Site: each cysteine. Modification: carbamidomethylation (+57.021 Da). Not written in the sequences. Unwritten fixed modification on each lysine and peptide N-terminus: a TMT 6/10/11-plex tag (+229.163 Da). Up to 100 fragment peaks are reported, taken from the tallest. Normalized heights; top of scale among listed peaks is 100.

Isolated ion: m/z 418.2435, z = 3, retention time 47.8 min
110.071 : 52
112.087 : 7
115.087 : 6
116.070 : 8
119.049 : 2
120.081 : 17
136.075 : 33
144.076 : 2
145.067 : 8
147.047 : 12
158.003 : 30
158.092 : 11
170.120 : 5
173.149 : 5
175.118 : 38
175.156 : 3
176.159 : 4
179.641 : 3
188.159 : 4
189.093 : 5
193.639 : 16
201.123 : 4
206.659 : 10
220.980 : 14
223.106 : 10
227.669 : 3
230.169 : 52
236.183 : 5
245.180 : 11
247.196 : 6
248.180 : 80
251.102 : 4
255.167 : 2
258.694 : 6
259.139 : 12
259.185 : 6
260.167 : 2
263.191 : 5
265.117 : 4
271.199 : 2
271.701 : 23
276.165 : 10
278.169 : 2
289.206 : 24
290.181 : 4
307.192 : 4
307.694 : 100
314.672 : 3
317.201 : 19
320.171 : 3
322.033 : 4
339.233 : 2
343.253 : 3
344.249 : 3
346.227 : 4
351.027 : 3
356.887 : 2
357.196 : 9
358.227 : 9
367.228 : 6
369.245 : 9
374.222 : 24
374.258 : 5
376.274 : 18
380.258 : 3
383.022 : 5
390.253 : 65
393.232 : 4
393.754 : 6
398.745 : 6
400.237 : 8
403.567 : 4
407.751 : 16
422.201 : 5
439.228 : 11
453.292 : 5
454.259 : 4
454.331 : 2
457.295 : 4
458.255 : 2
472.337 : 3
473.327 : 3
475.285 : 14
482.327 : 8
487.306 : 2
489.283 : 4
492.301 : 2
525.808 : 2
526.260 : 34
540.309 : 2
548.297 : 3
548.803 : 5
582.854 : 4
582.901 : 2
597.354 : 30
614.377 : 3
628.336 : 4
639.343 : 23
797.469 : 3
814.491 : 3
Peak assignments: b3 2+ = 307.694 | intact tag = 230.169 | y1 = 175.118 | y4 = 526.260 | imm Y = 136.075 | b3-NH3 = 597.354 | y5 = 639.343 | b1 2+ = 193.639 | b5 2+ = 407.751 | y2-NH3 = 259.139 | y1-NH3 = 158.092 | y3 = 439.228 | y2 = 276.165 | b2-NH3 = 482.327 | imm R-NH3 = 112.087 | b5-H2O 2+ = 398.745 | y3-NH3 = 422.201 | b6 2+ = 489.283 | b3 = 614.377 | b5 = 814.491 | b5-NH3 = 797.469
Candidate: RLN[Deamidated]ISYTR
Estimated confidence: near certain
Bond coverage: 6 of 7
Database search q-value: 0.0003
Source protein: Methylcrotonoyl-CoA carboxylase subunit alpha, mitochondrial (Mccc1, Q99MR8)
Taxon: Mus musculus
Order taken from the database: L2-N3

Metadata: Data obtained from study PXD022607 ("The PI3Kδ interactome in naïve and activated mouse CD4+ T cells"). The sample under study is from Mus musculus. Sample details: material: CD4+ T cell blasts; extract: streptavidin affinity purification; mixed: p110δ-AviTag vs control pull-down, unstimulated vs TCR-stimulated. Digest: trypsin. Acquired on Q Exactive Plus with HCD.